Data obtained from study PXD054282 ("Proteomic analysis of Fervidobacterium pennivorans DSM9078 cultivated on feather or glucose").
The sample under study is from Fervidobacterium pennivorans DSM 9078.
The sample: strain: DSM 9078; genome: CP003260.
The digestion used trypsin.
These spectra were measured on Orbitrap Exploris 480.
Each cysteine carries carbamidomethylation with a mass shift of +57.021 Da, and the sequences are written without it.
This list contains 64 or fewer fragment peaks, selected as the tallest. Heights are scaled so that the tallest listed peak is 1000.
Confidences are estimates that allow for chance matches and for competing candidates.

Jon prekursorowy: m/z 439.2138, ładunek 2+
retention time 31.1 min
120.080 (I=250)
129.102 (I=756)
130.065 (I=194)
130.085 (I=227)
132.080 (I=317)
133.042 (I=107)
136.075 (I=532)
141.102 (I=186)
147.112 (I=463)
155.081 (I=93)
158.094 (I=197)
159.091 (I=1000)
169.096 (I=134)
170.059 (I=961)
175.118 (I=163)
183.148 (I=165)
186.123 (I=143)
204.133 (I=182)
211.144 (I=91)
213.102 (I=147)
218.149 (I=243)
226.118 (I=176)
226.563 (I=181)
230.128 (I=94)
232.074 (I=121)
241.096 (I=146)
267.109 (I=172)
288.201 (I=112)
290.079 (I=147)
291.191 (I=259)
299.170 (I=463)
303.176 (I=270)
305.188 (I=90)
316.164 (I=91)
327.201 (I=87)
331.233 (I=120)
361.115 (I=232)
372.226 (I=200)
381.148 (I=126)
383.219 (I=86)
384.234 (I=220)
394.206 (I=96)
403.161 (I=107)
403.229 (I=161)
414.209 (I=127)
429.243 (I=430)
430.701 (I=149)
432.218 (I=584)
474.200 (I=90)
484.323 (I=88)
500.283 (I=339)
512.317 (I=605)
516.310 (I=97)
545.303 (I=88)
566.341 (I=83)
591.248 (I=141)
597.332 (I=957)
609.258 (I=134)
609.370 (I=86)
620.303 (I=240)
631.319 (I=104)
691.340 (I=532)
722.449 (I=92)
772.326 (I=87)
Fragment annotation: 147.112: y1; 218.149: y2; 331.233: y3; 620.303: y5; 691.340: y6; 129.102: y1-H2O; 130.085: y1-NH3; 230.128: a2; 430.701: precursor-NH3^2; 133.042: imm C(cam); 159.091: imm W
Interpretation: WACEIAK
Estimated probability: 0.99
Modified residues: only the fixed ones; Calculated mass: 876.4164 Da; Precursor mass error: -3.8 ppm; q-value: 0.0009; Species: Fervidobacterium pennivorans; Stretches of unproven order: C3-E4
Looks chimeric with: EHNIDYIEAGR [z=3] - 175.118: y1; 267.109: b2; 303.176: y3; 381.148: b3; 432.218: y4; 545.303: y5; 609.258: b5; 772.326: b6